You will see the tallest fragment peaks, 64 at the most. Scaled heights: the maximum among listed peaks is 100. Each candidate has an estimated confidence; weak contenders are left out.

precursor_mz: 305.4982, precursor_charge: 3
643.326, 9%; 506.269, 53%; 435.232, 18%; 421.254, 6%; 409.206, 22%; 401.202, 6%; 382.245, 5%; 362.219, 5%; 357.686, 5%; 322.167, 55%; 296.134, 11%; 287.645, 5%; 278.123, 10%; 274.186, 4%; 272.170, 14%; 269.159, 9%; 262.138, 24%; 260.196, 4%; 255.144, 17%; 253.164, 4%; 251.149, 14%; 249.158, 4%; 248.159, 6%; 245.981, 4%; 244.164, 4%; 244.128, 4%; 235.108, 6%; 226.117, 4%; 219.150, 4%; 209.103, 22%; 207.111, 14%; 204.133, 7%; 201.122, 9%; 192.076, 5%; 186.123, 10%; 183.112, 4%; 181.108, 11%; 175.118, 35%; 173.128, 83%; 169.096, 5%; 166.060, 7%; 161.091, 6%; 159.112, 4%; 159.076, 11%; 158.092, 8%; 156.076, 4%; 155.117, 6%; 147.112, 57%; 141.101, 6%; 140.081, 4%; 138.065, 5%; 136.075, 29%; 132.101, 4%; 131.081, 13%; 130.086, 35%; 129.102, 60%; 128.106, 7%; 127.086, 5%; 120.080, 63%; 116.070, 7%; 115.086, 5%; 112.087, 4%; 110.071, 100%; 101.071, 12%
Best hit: LSAHAYPR
Confidence in the match: 99%
Modified residues: none | Theoretical neutral mass: 913.4770 Da | Mass error: -4.6 ppm | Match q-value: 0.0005 | Stretches of unproven order: A3-H4
Annotated peaks: 175.12 [y1], 272.17 [y2], 435.23 [y3], 506.27 [y4], 357.69 [y6(2+)], 401.20 [y7(2+)], 201.12 [b2], 158.09 [y1-17], 255.14 [y2-17], 183.11 [b2-18], 173.13 [a2], 244.16 [a3], 131.08 [int(SA-28)], 159.08 [int(SA)], 181.11 [int(AH-28)], 207.11 [int(AY-28)], 209.10 [int(AH)], 235.11 [int(AY)], 278.12 [int(SAH-18)], 296.13 [int(SAH)], 110.07 [imm. H], 112.09 [imm. R-17], 136.08 [imm. Y]

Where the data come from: The digest was prepared with trypsin. Acquired on Q Exactive with HCD.